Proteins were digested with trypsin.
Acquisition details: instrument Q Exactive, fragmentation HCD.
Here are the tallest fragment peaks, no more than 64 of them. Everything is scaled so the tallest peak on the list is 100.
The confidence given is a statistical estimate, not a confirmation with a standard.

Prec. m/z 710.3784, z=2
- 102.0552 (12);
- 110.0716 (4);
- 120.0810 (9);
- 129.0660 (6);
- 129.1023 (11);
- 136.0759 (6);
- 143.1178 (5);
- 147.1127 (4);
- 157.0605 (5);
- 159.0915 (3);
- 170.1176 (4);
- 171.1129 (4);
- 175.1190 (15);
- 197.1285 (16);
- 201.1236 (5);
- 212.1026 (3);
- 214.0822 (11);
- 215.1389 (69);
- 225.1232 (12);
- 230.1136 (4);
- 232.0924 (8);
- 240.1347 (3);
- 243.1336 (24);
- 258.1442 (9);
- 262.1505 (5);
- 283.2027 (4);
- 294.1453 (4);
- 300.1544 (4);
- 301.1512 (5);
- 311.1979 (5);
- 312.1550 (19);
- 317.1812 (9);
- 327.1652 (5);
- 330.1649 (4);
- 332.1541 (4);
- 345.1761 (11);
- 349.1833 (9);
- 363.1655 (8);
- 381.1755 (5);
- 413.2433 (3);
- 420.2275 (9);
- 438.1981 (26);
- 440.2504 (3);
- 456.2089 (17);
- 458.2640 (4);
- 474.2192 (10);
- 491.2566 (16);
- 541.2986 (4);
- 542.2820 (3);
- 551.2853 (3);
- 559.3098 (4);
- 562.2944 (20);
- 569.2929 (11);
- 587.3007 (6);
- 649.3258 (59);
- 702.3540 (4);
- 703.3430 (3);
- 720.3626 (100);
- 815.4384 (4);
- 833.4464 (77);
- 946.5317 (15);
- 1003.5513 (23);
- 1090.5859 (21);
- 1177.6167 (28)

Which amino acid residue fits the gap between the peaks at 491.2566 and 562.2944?
Gap: 71.0378 | Match: alanine (A) | Residue mass: 71.0371

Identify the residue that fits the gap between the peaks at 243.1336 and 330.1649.
Gap of 87.0313 observed, consistent with residue mass 87.0320 for serine (S).

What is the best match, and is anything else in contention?
ELSSGLLASAAASSR
Confidence: almost certain, 99%
Alternatives: none in contention

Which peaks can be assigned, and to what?
a1	102.0552
internal GL-CO	143.1178
internal GL	171.1129
y1	175.1190
internal LS	201.1236
internal ASA-H2O	212.1026
internal SSG-H2O	214.0822
a2	215.1389
b2-H2O	225.1232
internal ASA	230.1136
internal SSG	232.0924
internal SGL-H2O	240.1347
b2	243.1336
internal SGL	258.1442
y2	262.1505
internal ASAA	301.1512
b3-H2O	312.1550
b3	330.1649
y3-NH3	332.1541
internal LSSG	345.1761
y3	349.1833
b5-H2O	456.2089
b5	474.2192
y5	491.2566
a6	559.3098
y6	562.2944
b6-H2O	569.2929
b6	587.3007
y7	649.3258
y8-H2O	702.3540
y8-NH3	703.3430
y8	720.3626
y9-H2O	815.4384
y9	833.4464
y10	946.5317
y11	1003.5513
y12	1090.5859
y13	1177.6167

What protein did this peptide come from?
Forkhead box protein C1 (FOXC1, Q12948), residues 327 to 341.